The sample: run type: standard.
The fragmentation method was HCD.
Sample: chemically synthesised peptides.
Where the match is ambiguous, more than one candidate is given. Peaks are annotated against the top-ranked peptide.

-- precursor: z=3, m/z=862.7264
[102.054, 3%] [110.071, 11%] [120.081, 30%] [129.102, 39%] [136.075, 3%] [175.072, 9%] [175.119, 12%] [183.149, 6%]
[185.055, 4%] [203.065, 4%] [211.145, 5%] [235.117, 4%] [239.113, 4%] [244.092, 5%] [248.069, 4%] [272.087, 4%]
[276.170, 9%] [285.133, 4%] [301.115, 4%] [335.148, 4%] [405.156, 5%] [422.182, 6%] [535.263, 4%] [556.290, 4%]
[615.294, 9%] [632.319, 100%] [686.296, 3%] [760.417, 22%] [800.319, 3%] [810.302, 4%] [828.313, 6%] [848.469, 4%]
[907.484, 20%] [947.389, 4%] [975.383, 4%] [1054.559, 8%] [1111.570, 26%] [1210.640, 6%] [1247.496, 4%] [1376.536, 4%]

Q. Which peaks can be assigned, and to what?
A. y1 +R = 175.119 | y2 +C(+57.02) = 335.148 | y3 +S = 422.182 | y4 +I = 535.263 | y5 +P = 632.319 | y6 +K = 760.417 | y7 +F = 907.484 | y8 +F = 1054.559 | y9 +G = 1111.570 | y9²⁺ = 556.290 | y10 +V = 1210.640 | b2 +DS = 203.065 | b8 = 828.313 | b9 +F = 975.383 | b12 +TGN = 1247.496 | b13 +E = 1376.536 | y3-NH3 = 405.156 | y5-NH3 = 615.294 | b2-H2O = 185.055 | b3-H2O = 272.087 | b8-H2O = 810.302 | a2 = 175.072 | a8 = 800.319 | a9 = 947.389 | int(PI-CO) = 183.149 | int(PI) = 211.145 | int(TH) = 239.113 | int(NE) = 244.092 | int(SC(+57.02)) = 248.069 | int(FK) = 276.170 | int(HF) = 285.133 | int(GNE) = 301.115 | imm. E = 102.054 | imm. H = 110.071 | imm. F = 120.081

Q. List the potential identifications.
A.
#1 DSSGNETHFTGNEVGFFKPISC(+57.02)R | 99%

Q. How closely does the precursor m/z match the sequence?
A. -1.2 ppm, based on a calculated m/z of 862.7274.

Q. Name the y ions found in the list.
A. y1, y2, y3, y4, y5, y6, y7, y8, y9 and y10.

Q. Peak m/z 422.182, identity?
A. Peak m/z 422.182 -> y3: the last 3 residues (SCR), charge 1+.

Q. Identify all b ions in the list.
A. b2, b8, b9, b12 and b13.